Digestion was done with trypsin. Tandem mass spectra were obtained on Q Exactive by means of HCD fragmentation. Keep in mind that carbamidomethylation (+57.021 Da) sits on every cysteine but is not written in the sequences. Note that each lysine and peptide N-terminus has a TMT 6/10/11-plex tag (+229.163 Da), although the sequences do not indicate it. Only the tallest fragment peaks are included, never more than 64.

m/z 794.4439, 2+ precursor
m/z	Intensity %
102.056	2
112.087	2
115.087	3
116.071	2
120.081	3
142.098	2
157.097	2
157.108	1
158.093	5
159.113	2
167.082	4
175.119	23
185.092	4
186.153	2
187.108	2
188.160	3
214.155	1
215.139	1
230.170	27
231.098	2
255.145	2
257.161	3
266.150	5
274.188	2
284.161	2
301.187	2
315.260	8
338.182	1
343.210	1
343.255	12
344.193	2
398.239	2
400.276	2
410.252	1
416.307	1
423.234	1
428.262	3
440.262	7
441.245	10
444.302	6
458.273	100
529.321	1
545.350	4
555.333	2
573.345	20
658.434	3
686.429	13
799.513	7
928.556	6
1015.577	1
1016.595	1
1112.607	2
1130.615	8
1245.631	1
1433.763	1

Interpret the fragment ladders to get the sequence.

Precursor record: m/z 794.4439 | charge 2+ | neutral mass 1586.873 Da.

y series, C-terminal end first, starting from the mass of water plus a proton (19.018):
y1 175.119: +156.101 = R
y2 274.188: +99.069 = V
y4 458.273: +184.085 = a mass that would fit P + S
y 1245.631: +787.358 = an unassigned stretch
MH+ exceeds the last y ion by 342.25, corresponding to L/I with the terminal +229.16

b ladder as read from the N-terminus, with a proton (1.007) as the base:
b1 343.255: +342.248 = L/I with the terminal +229.16
b2 444.302: +101.047 = T
b3 573.345: +129.043 = E
b4 686.429: +113.084 = L/I
b5 799.513: +113.084 = L/I
b6 928.556: +129.043 = E
b8 1130.615: +202.059 = a mass that would fit A + M, or D + S

Combined: LTELLE<202.059><184.085>VR. These steps give only the mass of each gap. I and L are not distinguished.

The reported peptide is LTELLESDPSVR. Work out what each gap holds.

- SD: calculated 202.059, observed 202.059
- PS: calculated 184.085, observed 184.085
The peptide's calculated mass is 1586.872 Da.

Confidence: very high
Ions assigned: 458.273 [y4]; 230.170 [whole tag]; 175.119 [y1]; 573.345 [b3]; 686.429 [b4]; 343.255 [b1]; 441.245 [y4-NH3]; 315.260 [a1]; 1130.615 [b8]; 440.262 [y4-H2O]; 799.513 [b5]; 444.302 [b2]; 928.556 [b6]; 158.093 [y1-NH3]; 266.150 [internal-PSV-H2O]; 185.092 [internal-PS]; 167.082 [internal-PS-H2O]; 545.350 [a3]; 257.161 [y2-NH3]; 658.434 [a4]; 102.056 [immonium E]; 159.113 [internal-SV-CO]; 157.097 [internal-PS-CO]; 231.098 [internal-TE]; 284.161 [internal-PSV]; 274.188 [y2]; 112.087 [immonium R-NH3]; 187.108 [internal-SV]; 555.333 [b3-H2O]; 1112.607 [b8-H2O]; 344.193 [y3-NH3]; 157.108 [y1-H2O]; 416.307 [a2]; 1245.631 [y11]; 343.210 [y3-H2O]